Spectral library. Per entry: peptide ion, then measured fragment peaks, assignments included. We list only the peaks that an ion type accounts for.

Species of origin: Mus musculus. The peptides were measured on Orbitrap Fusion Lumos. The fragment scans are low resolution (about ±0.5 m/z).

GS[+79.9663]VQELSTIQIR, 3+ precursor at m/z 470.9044
175.12 44 y1
197.07 19 a2
225.10 16 b2
226.08 36 b3-H3PO4
288.11 29 y2
342.18 23 b7-H3PO4(2+)
354.15 36 b4-H3PO4
416.27 100 y3
417.17 38 y3+i
435.11 17 b4-NH3
452.19 24 b4
483.26 42 b5-H3PO4
529.36 51 y4
530.28 19 y4+i
630.38 47 y5
717.43 53 y6
718.37 23 y6+i
Estimated probability: 0.98